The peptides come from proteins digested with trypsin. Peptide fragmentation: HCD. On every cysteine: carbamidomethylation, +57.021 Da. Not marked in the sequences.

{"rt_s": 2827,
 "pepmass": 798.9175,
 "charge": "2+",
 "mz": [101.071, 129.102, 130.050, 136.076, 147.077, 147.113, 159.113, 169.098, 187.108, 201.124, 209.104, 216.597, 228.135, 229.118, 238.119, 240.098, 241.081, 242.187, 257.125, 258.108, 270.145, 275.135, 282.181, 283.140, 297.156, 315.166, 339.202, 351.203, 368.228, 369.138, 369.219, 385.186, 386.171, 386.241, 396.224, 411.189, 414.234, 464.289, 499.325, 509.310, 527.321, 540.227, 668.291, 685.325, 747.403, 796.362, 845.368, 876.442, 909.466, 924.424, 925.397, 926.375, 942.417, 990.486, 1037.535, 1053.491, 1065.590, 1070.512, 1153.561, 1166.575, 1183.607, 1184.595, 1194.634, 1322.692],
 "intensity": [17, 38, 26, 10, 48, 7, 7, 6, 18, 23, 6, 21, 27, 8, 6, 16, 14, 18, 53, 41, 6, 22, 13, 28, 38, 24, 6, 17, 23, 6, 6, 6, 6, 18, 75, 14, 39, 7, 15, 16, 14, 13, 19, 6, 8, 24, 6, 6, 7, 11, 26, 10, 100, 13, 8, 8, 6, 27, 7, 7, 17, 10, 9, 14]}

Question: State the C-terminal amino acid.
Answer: That is glutamine (Q).

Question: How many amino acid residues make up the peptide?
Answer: It has 15 residues.

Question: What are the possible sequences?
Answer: GGLSVIKPPTDEQQQ
Posterior probability: 99%

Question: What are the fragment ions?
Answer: 101.071 is imm(Q); 130.050 is y1-NH3+; 147.077 is y1+; 159.113 is int(SV-CO); 169.098 is int(SV-H2O); 187.108 is int(SV); 201.124 is int(LS); 228.135 is b3+; 242.187 is int(IK); 257.125 is y2-H2O+; 258.108 is y2-NH3+; 275.135 is y2+; 297.156 is b4-H2O+; 315.166 is b4+; 368.228 is b8-NH3++; 385.186 is y3-H2O+; 386.171 is y3-NH3+; 386.241 is a5+; 396.224 is b5-H2O+; 411.189 is int(PPTD); 414.234 is b5+; 499.325 is a6+; 509.310 is b6-H2O+; 527.321 is b6+; 540.227 is int(PPTDE); 668.291 is int(PPTDEQ); 845.368 is y7+; 925.397 is y8-NH3+; 942.417 is y8+; 1053.491 is y9-NH3+; 1065.590 is b11+; 1070.512 is y9+; 1166.575 is y10-NH3+; 1183.607 is y10+; 1194.634 is b12+; 1322.692 is b13+